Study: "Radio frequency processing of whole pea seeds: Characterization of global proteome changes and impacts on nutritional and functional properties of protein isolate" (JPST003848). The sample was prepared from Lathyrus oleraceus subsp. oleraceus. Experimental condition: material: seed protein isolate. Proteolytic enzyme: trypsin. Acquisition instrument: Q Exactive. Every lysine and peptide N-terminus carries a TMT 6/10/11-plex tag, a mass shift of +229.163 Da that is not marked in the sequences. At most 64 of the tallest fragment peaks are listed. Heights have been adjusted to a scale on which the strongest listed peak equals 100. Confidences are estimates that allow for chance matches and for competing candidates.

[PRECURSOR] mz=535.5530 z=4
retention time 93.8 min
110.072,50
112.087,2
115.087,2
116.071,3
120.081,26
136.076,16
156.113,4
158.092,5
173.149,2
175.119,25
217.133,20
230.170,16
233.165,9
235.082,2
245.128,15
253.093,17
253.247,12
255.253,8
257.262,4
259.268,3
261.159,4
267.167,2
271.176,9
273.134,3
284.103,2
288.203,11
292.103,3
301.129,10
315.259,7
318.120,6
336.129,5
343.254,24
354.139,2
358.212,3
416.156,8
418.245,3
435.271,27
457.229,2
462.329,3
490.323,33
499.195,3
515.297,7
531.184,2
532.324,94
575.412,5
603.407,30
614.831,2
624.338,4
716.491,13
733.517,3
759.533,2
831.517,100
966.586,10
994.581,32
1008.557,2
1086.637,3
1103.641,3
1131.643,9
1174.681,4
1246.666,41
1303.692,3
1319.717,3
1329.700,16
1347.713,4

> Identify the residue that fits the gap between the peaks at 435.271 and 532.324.
Here the gap is 97.053, a match for proline (P) with its residue mass of 97.053.

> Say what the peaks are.
175.119 y1 +R, 288.203 y2 +L, 435.271 y3 +F, 532.324 y4 +P, 1008.557 y8, 343.254 b1 +L, 490.323 b2 +F, 603.407 b3 +I, 716.491 b4 +L, 831.517 b5 +D, 994.581 b6 +Y, 1131.643 b7 +H, 1246.666 b8 +D, 1347.713 b9 +T, 158.092 y1-NH3, 271.176 y2-NH3, 418.245 y3-NH3, 515.297 y4-NH3, 614.831 b8-H2O 2+, 1329.700 b9-H2O, 315.259 a1, 462.329 a2, 575.412 a3, 966.586 a6, 1103.641 a7, 1319.717 a9, 217.133 int(PF-CO), 233.165 int(FI-CO), 245.128 int(PF), 253.093 int(HD), 261.159 int(FI), 273.134 int(YH-CO), 301.129 int(YH), 336.129 int(HDT-H2O), 354.139 int(HDT), 358.212 int(FIP), 416.156 int(DYH), 531.184 int(DYHD), 110.072 imm. H, 112.087 imm. R-NH3, 120.081 imm. F, 136.076 imm. Y, 230.170 intact tag

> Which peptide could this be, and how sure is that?
- LFILDYHDTFIPFLR, probability 0.99

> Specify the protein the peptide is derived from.
Seed linoleate 9S-lipoxygenase-2 (LOX1.2, P14856, Pisum sativum), residues 430 to 444; number of other genes with the same peptide: 2.